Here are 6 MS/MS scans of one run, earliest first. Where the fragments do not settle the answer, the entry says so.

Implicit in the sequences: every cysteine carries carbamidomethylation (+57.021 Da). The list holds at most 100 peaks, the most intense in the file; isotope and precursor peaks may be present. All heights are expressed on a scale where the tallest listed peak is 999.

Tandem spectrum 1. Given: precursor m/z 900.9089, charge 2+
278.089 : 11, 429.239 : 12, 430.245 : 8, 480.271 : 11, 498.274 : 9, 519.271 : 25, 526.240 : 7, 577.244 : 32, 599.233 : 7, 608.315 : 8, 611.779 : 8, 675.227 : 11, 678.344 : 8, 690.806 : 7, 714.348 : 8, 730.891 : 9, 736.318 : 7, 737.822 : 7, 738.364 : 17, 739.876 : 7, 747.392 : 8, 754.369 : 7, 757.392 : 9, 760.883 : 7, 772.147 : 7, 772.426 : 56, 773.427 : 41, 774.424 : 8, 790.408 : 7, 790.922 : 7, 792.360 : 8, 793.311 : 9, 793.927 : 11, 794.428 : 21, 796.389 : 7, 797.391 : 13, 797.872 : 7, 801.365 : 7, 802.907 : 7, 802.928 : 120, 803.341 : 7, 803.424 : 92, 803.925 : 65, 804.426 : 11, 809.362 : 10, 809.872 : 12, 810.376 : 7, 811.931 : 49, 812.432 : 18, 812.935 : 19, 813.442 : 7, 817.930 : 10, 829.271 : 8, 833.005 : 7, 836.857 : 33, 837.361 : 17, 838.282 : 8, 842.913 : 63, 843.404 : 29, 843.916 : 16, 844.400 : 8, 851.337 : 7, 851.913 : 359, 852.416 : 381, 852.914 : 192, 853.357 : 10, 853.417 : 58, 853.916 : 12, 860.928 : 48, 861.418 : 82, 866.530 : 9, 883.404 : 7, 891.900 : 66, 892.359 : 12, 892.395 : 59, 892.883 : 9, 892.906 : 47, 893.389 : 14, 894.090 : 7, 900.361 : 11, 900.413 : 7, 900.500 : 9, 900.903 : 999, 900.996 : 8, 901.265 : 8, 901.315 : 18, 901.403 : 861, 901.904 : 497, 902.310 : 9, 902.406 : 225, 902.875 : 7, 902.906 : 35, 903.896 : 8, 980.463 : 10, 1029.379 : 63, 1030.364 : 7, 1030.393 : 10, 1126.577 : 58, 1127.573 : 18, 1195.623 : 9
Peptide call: LARS[Phospho]S[Phospho]PEQPRPSTSK
Posterior probability: 0.90
Modified residues: phosphorylation on S4 and phosphorylation on S5; Molecular formula: C68H119N23O30P2; Explained intensity: 46%; Species: Homo sapiens
Matched peaks:
m/z 900.903: prec^2+
m/z 852.416: prec-98^2+ 13C
m/z 851.913: prec-98^2+
m/z 852.914: prec-98^2+ 13C2
m/z 891.900: prec-18^2+
m/z 1029.379: b8
m/z 892.395: prec-18^2+ 13C
m/z 853.417: prec-98^2+ 13C3
m/z 1126.577: y10
m/z 772.426: y7
m/z 773.427: y7 13C
m/z 577.244: b5-98
m/z 519.271: y5
m/z 1127.573: y10 13C
m/z 675.227: b5
m/z 1195.623: y11-98
m/z 608.315: int(PEQPR)
m/z 774.424: y7 13C2
m/z 803.341: b7-98

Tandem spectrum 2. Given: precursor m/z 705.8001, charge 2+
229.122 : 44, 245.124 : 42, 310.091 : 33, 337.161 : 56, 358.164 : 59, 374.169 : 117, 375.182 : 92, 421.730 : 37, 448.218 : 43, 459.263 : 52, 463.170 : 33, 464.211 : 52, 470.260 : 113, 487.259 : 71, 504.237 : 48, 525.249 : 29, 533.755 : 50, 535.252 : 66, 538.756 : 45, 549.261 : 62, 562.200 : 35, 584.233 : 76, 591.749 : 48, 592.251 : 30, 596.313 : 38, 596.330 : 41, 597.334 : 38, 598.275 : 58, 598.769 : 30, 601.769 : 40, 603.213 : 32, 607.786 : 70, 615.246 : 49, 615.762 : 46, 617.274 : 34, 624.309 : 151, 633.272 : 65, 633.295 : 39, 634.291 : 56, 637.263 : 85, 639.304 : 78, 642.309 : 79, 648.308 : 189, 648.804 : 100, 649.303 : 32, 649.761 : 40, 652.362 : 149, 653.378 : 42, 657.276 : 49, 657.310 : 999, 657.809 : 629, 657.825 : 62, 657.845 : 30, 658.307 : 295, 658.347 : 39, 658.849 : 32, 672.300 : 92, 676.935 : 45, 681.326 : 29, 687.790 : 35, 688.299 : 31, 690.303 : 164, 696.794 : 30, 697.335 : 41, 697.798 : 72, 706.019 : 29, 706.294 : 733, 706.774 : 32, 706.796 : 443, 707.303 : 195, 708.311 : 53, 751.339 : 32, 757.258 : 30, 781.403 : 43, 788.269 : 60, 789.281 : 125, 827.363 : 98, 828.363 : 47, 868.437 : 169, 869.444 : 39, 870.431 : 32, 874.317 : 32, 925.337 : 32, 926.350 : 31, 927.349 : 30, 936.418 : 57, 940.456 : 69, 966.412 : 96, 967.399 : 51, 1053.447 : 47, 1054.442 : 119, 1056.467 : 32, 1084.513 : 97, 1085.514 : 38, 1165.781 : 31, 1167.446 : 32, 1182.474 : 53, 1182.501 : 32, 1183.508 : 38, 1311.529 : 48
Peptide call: VEESSEIS[Phospho]PEPK
Posterior probability: 0.99
Modified residues: phosphorylation on S8; Molecular formula: C56H92N13O27P; Explained intensity: 14%; Species: Homo sapiens
Matched peaks:
m/z 868.437: y8-98
m/z 652.362: y6-98
m/z 470.260: y4
m/z 1084.513: y10-98
m/z 966.412: y8
m/z 637.263: y5
m/z 358.164: b3
m/z 591.749: y10^2+
m/z 1311.529: y11
m/z 1053.447: y9
m/z 229.122: b2
m/z 781.403: y7-98
m/z 869.444: y8-98 13C
m/z 1183.508: y10 13C
m/z 1085.514: y10-98 13C
m/z 1167.446: b10
m/z 1182.501: y10
m/z 592.251: y10^2+ 13C
m/z 696.794: prec-18^2+

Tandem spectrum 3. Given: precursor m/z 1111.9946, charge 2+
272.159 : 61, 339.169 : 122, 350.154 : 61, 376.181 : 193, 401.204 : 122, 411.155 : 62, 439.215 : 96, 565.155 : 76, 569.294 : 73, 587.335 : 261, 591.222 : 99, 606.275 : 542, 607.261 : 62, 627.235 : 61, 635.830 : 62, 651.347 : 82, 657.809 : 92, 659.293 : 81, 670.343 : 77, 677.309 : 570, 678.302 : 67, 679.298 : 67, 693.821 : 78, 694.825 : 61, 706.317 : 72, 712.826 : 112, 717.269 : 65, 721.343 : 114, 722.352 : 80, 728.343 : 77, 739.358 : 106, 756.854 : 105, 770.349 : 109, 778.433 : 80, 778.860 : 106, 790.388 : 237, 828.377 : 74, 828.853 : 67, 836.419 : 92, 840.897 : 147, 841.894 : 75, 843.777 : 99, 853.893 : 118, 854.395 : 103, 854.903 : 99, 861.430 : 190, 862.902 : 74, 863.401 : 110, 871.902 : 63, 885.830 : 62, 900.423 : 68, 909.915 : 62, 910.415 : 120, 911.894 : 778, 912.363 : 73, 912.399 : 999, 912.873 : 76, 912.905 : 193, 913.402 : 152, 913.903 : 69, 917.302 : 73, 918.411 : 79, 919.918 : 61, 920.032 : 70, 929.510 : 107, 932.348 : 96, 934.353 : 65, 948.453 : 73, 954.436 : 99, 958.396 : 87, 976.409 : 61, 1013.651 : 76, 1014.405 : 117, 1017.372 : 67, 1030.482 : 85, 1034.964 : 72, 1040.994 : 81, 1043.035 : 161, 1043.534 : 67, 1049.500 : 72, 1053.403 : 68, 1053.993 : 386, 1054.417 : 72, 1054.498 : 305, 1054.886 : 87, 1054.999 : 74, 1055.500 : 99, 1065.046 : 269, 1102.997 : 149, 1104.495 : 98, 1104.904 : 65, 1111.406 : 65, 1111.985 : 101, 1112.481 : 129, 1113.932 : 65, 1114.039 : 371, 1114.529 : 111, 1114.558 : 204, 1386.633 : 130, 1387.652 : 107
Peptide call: SLAEPATS[Phospho]PGGNAEALATEGGDK
Posterior probability: 0.98
Modified residues: phosphorylation on S8; Molecular formula: C88H144N25O40P; Explained intensity: 42%; Species: Homo sapiens
Matched peaks:
m/z 912.399: y19^2+ 13C
m/z 911.894: y19^2+
m/z 677.309: y7
m/z 606.275: y6
m/z 790.388: y8
m/z 376.181: y4
m/z 912.905: y19^2+ 13C2
m/z 861.430: y9
m/z 913.402: y19^2+ 13C3
m/z 1102.997: prec-18^2+
m/z 1386.633: y15
m/z 1112.481: prec^2+ 13C
m/z 401.204: b4
m/z 863.401: y19-98^2+ 13C
m/z 739.358: b8-98
m/z 778.860: y17-98^2+
m/z 1111.985: prec^2+
m/z 836.419: b9-98
m/z 659.293: y7-18
m/z 693.821: y15^2+
m/z 670.343: b7
m/z 728.343: y16-98^2+
m/z 862.902: y19-98^2+
m/z 569.294: b6
m/z 976.409: y20^2+
m/z 272.159: b3

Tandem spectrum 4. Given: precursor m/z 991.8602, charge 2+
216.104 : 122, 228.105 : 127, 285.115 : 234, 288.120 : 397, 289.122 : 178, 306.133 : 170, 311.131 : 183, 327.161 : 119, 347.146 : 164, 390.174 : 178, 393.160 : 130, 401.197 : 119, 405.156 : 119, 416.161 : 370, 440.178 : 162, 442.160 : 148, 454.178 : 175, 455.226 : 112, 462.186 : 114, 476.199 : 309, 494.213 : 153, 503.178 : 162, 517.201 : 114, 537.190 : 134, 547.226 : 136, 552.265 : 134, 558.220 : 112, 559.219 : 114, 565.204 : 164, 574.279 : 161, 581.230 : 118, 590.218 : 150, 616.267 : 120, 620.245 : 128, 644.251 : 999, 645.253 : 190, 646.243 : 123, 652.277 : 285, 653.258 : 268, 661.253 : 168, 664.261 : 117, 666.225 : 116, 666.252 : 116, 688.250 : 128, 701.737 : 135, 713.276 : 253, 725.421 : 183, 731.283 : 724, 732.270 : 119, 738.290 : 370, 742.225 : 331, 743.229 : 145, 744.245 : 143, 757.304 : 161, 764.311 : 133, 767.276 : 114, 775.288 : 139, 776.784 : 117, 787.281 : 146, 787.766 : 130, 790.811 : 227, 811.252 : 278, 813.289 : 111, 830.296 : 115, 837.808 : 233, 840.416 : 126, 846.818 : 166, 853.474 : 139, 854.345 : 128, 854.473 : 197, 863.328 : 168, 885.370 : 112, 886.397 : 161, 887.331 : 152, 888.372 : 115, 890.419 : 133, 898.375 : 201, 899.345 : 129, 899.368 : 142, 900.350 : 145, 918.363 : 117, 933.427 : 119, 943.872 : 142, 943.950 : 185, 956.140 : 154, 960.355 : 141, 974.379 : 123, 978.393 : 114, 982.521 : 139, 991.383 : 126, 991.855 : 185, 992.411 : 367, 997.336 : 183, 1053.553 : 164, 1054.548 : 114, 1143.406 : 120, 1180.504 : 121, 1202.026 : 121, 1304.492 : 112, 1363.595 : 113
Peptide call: SGAMS[Phospho]PMSWNSDASTSEAS
Posterior probability: 0.90
Other contenders: S[Phospho]GAMSPMSWNSDASTSEAS 0.05
Modified residues: phosphorylation on S5; Molecular formula: C75H116N21O36PS2; Explained intensity: 30%; Species: Homo sapiens
Matched peaks for the first candidate:
m/z 644.251: b7-98
m/z 731.283: b8-98
m/z 288.120: y3-18
m/z 416.161: b5-98
m/z 742.225: b7
m/z 476.199: y5-18
m/z 652.277: y7
m/z 811.252: b8-18
m/z 645.253: b7-98 13C
m/z 997.336: b9-18
m/z 289.122: y3-18 13C
m/z 306.133: y3
m/z 494.213: y5
m/z 743.229: b7 13C
m/z 393.160: y4
m/z 854.345: y9
m/z 581.230: y6
m/z 1304.492: b13-98

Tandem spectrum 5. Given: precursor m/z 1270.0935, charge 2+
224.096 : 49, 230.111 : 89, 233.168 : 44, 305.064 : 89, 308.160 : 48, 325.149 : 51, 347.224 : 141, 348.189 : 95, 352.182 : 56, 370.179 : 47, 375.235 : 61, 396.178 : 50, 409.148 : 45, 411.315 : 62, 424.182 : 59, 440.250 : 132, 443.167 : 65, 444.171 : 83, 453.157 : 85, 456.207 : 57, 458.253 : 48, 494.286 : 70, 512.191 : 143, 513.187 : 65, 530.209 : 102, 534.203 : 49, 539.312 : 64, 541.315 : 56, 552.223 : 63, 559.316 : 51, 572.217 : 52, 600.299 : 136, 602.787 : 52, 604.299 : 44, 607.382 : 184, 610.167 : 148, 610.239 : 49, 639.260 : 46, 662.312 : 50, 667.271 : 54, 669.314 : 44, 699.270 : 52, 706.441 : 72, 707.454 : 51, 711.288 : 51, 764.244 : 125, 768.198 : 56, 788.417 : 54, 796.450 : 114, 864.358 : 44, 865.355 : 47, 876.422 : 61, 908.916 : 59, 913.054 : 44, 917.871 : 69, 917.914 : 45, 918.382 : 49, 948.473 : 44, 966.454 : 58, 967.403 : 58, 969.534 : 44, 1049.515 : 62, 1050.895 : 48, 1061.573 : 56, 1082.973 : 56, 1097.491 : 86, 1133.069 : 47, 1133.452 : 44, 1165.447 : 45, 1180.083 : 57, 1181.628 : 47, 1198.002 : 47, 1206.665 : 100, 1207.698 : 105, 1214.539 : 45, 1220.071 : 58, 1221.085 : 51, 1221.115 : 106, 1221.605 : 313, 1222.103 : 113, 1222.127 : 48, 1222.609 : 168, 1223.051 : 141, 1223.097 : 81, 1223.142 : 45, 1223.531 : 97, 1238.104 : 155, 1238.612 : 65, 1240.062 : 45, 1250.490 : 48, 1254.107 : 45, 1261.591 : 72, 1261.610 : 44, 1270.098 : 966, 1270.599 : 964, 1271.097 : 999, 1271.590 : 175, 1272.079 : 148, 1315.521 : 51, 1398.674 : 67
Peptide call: SM[Oxidation]AHS[Phospho]PGPVSQASPGTSSAVLFLSK
Posterior probability: 0.45
Other contenders: S[Phospho]M[Oxidation]AHSPGPVSQASPGTSSAVLFLSK 0.40
Species: Homo sapiens
Matched peaks for the first candidate:
m/z 1271.097: prec^2+ 13C2
m/z 1270.098: prec^2+
m/z 1270.599: prec^2+ 13C
m/z 607.382: y5
m/z 1271.590: prec^2+ 13C3
m/z 1238.104: prec-64^2+
m/z 610.167: b5
m/z 512.191: b5-98
m/z 347.224: y3
m/z 764.244: b7
m/z 1221.115: prec-98^2+
m/z 1206.665: y12
m/z 348.189: int(FLS)
m/z 706.441: y6
m/z 1261.591: prec-17^2+
m/z 494.286: y4
m/z 443.167: b4
m/z 1238.612: prec-64^2+ 13C
m/z 667.271: b13^2+
m/z 1315.521: b13-18
m/z 917.914: b20-98^2+

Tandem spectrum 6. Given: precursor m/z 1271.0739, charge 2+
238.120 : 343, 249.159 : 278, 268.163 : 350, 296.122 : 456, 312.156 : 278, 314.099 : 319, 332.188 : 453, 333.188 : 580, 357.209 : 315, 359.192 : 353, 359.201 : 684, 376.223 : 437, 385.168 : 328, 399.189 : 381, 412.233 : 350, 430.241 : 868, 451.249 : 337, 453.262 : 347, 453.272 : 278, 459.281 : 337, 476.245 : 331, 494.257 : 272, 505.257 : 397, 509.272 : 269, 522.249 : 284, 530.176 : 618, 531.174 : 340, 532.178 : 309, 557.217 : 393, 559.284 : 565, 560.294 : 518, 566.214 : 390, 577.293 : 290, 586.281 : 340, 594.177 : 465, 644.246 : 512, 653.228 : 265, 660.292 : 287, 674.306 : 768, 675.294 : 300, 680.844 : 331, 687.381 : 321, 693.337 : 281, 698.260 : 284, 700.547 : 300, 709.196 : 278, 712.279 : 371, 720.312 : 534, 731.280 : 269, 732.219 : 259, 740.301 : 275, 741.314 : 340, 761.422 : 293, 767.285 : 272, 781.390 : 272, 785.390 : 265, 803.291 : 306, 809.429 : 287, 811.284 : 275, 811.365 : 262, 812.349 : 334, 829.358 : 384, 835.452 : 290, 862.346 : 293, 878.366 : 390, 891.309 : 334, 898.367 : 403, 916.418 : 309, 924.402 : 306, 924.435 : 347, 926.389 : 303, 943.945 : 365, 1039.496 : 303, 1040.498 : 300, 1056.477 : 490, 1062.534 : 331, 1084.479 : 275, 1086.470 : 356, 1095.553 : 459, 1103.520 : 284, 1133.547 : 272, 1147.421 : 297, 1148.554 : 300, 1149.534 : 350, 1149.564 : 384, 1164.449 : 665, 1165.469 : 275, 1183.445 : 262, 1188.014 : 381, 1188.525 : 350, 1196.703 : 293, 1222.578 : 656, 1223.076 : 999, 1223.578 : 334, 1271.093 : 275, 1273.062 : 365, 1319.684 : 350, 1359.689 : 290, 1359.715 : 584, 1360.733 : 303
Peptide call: APS[Phospho]EEDSLSSVPISPYKDEPWK
Posterior probability: 0.80
Other contenders: APSEEDSLSS[Phospho]VPISPYKDEPWK 0.10; APSEEDSLS[Phospho]SVPISPYKDEPWK 0.05
Species: Homo sapiens
Matched peaks for the first candidate:
m/z 430.241: y3
m/z 674.306: y5
m/z 1164.449: b11-18
m/z 333.188: y2
m/z 559.284: y4
m/z 1056.477: b19^2+
m/z 594.177: b5
m/z 898.367: b9-98
m/z 1149.564: y9
m/z 412.233: y3-18
m/z 238.120: b3-98
m/z 891.309: b8-18
m/z 476.245: int(SPYK)
m/z 1062.534: y8
m/z 1359.689: y11
m/z 698.260: b7-98
m/z 1103.520: y19^2+
m/z 709.196: b6
m/z 1084.479: b11-98
m/z 785.390: y6-17

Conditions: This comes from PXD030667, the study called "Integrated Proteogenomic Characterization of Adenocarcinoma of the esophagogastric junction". Sampled organism(s): Homo sapiens. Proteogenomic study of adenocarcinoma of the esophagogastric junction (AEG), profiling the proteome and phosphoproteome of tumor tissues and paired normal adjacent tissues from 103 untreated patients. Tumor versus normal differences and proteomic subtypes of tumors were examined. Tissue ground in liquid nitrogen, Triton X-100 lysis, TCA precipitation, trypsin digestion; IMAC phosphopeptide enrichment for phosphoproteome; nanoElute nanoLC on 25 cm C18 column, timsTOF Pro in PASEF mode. The digest was prepared with trypsin.